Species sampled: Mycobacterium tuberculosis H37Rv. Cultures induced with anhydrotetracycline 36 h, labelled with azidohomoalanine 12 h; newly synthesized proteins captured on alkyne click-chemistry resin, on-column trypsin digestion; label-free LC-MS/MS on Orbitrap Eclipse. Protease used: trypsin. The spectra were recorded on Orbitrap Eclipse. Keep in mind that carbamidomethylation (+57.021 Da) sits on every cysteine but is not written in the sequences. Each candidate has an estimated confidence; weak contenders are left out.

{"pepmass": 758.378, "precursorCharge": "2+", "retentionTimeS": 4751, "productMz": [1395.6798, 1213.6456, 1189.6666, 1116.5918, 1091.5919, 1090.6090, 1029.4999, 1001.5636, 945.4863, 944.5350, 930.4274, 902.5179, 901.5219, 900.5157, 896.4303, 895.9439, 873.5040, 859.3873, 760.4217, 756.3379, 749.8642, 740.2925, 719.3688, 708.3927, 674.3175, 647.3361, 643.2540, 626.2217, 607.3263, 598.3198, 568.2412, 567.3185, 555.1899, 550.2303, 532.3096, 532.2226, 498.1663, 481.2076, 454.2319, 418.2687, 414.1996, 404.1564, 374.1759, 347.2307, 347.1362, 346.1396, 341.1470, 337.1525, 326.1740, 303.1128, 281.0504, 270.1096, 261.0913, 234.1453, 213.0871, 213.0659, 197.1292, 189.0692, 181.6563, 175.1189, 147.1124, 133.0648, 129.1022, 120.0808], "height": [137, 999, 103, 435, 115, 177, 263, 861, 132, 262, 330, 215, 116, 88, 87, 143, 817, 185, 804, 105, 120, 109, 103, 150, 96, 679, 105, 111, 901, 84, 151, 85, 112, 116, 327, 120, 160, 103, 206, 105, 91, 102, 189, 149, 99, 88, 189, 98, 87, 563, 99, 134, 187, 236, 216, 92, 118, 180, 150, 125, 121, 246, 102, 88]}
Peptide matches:
  MGNPDGALIDNALSK, probability 0.99
Molecular formula: C63H106N18O23S | Backbone bonds with an ion: 13 of 14 | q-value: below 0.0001 | Observed mass: 1514.741 Da | Stretches of unproven order: M1-G2
Fragment ions: y1-H2O = 129.1022; y1 = 147.1124; b2 = 189.0692; int PD = 213.0871; y2 = 234.1453; int PDG = 270.1096; b3 = 303.1128; int PDGA = 341.1470; y3 = 347.2307; int IDNA = 414.1996; y4 = 418.2687; int PDGAL = 454.2319; b5-NH3 = 498.1663; y5 = 532.3096; b6-NH3 = 555.1899; int PDGALI = 567.3185; y12-H2O 2+ = 598.3198; y12 2+ = 607.3263; b7-NH3 = 626.2217; b7 = 643.2540; y6 = 647.3361; precursor-NH3 2+ = 749.8642; b8 = 756.3379; y7 = 760.4217; y8 = 873.5040; y9 = 944.5350; y10 = 1001.5636; y11 = 1116.5918; y12 = 1213.6456